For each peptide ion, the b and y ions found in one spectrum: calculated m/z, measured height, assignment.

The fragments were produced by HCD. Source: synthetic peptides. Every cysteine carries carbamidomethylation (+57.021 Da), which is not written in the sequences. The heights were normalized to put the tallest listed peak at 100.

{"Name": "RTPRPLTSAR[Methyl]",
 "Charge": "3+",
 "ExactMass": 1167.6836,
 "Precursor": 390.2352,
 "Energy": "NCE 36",
 "masses": [189.135, 256.159, 258.156, 260.172, 329.698, 347.204, 355.209, 361.227, 407.748, 411.751, 448.251, 455.267, 456.275, 490.785, 506.799, 561.336, 658.388],
 "heights": [61, 32, 55, 8, 7, 29, 11, 4, 4, 5, 100, 15, 59, 6, 16, 36, 98],
 "label": ["y1", "b4^2+", "b2", "y2", "y6^2+", "y3", "b3", "b6^2+", "y7^2+", "b7^2+", "y4", "b8^2+", "y8^2+", "b9^2+", "y9^2+", "y5", "y6"]}

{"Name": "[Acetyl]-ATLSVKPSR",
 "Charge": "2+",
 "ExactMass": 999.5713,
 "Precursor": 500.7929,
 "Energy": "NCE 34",
 "masses": [175.119, 215.103, 244.153, 262.151, 293.687, 328.187, 337.203, 359.204, 393.745, 415.219, 444.269, 487.299, 586.367, 673.399, 786.483, 887.531],
 "heights": [9, 38, 2, 1, 2, 15, 25, 37, 18, 8, 18, 37, 32, 100, 16, 5],
 "label": ["y1", "b2", "y4^2+", "y2", "y5^2+", "b3", "y6^2+", "y3", "y7^2+", "b4", "y8^2+", "y4", "y5", "y6", "y7", "y8"]}

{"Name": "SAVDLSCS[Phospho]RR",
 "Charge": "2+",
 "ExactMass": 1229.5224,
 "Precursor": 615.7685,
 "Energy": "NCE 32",
 "masses": [159.076, 175.119, 258.145, 331.220, 373.172, 429.686, 486.256, 487.200, 536.734, 573.288, 658.249, 745.281, 858.365, 973.392],
 "heights": [100, 82, 43, 39, 77, 44, 27, 17, 17, 14, 12, 35, 90, 32],
 "label": ["b2", "y1", "b3", "y2", "b4", "y6^2+", "b5", "y7^2+", "y8^2+", "b6", "y4", "y5", "y6", "y7"]}

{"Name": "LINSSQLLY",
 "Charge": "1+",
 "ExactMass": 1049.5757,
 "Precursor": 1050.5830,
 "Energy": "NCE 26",
 "masses": [227.175, 295.165, 341.218, 428.250, 515.282, 536.308, 623.340, 643.341, 756.425, 869.509],
 "heights": [6, 2, 9, 8, 6, 8, 1, 69, 100, 39],
 "label": ["b2", "y2", "b3", "b4", "b5", "y4", "y5", "b6", "b7", "b8"]}

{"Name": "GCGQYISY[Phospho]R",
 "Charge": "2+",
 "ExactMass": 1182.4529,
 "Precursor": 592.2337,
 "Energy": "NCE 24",
 "masses": [175.119, 218.059, 275.081, 403.139, 418.149, 483.708, 505.181, 563.723, 566.203, 618.265, 679.287, 781.328, 909.387, 966.408],
 "heights": [8, 49, 8, 23, 12, 7, 79, 14, 31, 77, 16, 100, 8, 91],
 "label": ["y1", "b2", "b3", "b4", "y2", "y7^2+", "y3", "y8^2+", "b5", "y4", "b6", "y5", "y6", "y7"]}

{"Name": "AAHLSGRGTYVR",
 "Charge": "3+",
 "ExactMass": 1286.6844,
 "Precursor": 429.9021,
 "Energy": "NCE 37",
 "masses": [143.081, 175.119, 274.187, 280.140, 393.224, 404.725, 426.228, 437.251, 448.241, 504.783, 538.298, 573.312, 595.320, 608.831, 693.379],
 "heights": [3, 30, 4, 15, 1, 5, 2, 6, 55, 100, 3, 17, 17, 4, 4],
 "label": ["b2", "y1", "y2", "b3", "b4", "y7^2+", "b9^2+", "y3", "y8^2+", "y9^2+", "y4", "y10^2+", "y5", "y11^2+", "b7"]}

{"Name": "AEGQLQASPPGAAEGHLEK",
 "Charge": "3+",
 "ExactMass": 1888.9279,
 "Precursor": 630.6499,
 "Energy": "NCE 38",
 "masses": [147.113, 201.087, 258.108, 276.155, 386.167, 389.239, 499.251, 504.759, 526.298, 553.285, 583.320, 627.310, 712.362, 783.400, 785.379, 854.437, 911.458, 1008.511, 1036.506, 1105.564, 1192.596, 1263.633],
 "heights": [21, 58, 13, 14, 20, 12, 17, 48, 12, 95, 27, 4, 24, 24, 5, 11, 53, 100, 3, 42, 11, 4],
 "label": ["y1", "b2", "b3", "y2", "b4", "y3", "b5", "y10^2+", "y4", "y11^2+", "y5", "b6", "y6", "y7", "b8", "y8", "y9", "y10", "b11", "y11", "y12", "y13"]}

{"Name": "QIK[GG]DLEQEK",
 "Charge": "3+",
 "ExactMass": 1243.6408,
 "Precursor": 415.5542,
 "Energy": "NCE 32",
 "masses": [147.113, 242.150, 276.155, 323.674, 404.214, 484.288, 502.256, 533.257, 646.341, 761.368],
 "heights": [44, 6, 41, 4, 38, 2, 7, 100, 42, 43],
 "label": ["y1", "b2", "y2", "y5^2+", "y3", "b3", "y7^2+", "y4", "y5", "y6"]}

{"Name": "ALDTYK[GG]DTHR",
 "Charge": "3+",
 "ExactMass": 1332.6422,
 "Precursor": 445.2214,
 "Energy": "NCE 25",
 "masses": [175.119, 185.128, 207.116, 300.155, 312.178, 385.699, 413.226, 467.230, 517.754, 528.253, 575.268, 631.810, 770.390, 933.454],
 "heights": [3, 11, 1, 2, 2, 3, 4, 13, 18, 8, 100, 14, 6, 3],
 "label": ["y1", "b2", "y3^2+", "b3", "y2", "y5^2+", "y3", "y6^2+", "y7^2+", "y4", "y8^2+", "y9^2+", "y5", "y6"]}